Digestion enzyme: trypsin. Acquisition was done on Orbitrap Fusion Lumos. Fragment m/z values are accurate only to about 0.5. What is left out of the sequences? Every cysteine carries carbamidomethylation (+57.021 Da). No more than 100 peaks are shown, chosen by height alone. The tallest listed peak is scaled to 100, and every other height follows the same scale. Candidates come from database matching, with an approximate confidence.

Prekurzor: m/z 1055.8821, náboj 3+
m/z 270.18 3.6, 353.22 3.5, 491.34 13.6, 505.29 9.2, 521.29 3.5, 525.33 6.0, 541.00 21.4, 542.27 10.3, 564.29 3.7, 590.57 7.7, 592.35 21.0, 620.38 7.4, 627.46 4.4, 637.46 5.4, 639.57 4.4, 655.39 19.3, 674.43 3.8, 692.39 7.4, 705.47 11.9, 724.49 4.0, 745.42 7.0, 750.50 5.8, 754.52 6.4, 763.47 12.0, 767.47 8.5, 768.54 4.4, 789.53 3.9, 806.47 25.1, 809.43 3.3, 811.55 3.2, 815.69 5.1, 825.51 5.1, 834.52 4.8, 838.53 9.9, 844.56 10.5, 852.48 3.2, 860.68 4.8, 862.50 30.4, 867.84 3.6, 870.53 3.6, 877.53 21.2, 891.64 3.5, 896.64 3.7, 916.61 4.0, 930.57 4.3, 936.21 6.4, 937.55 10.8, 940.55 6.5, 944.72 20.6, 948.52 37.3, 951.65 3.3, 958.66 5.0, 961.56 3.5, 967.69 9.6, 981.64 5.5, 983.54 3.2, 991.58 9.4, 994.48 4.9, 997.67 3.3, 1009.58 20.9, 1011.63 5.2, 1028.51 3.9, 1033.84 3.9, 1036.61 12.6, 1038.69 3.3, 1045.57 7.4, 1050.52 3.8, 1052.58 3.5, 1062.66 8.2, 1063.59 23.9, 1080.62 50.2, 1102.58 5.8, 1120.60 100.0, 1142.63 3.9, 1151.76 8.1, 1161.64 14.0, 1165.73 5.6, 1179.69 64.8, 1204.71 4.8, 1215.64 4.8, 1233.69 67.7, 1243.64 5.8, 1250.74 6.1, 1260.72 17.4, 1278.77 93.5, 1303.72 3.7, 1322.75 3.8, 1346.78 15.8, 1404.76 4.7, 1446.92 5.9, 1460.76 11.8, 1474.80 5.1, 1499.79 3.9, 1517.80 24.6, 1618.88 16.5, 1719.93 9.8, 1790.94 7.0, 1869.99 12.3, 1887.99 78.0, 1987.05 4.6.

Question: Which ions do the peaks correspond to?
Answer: y(12) at 1120.60, b(13) at 1278.77, y(20) at 1887.99, y(13) at 1233.69, b(12) at 1179.69, b(11) at 1080.62, y(10) at 948.52, b(9) at 862.50, y(8) at 806.47, y(16) at 1517.80, y(11) at 1063.59, b(11)^2 at 541.00, y(9) at 877.53, y(6) at 592.35, b(10) at 1009.58, y(20)^2 at 944.72, b(13)-H2O at 1260.72, y(17) at 1618.88, y(14) at 1346.78, b(12)-H2O at 1161.64, y(5) at 491.34, y(20)-H2O at 1869.99, b(8) at 763.47, y(7) at 705.47, y(15) at 1460.76, b(18)-H2O^2 or b(9)-H2O at 844.56, y(18) at 1719.93, b(10)-H2O at 991.58, b(10)^2 at 505.29, b(11)-H2O at 1062.66, a(12) at 1151.76, b(12)^2 at 590.57, b(7) at 692.39, y(11)-H2O at 1045.57, b(8)-H2O at 745.42, y(19) at 1790.94, a(13) at 1250.74, b(15) at 1446.92, y(12)-H2O at 1102.58, y(16)-H2O^2 at 750.50, y(13)-H2O at 1215.64, a(9) at 834.52, y(18)^2 at 860.68, y(30)-H2O^2 at 1404.76, y(21) at 1987.05, y(10)-H2O at 930.57, y(8)-NH3 at 789.53, y(16)-H2O at 1499.79, b(5) at 564.29, y(7)^2 at 353.22

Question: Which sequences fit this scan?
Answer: ELPSHGAAVFAVVPATTGNLLGDAATLTGGSDR (prob. 99%)

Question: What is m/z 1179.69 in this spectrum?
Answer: m/z 1179.69 is assigned as b(12), that is, the first 12 residues (ELPSHGAAVFAV), charge 1+.

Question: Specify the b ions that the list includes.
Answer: b5, b7, b8, b9, b10, b11, b12, b13 and b15.

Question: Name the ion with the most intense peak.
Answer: The ion observed at m/z 1120.60 is y(12). It represents the last 12 residues (GDAATLTGGSDR), charge 1+.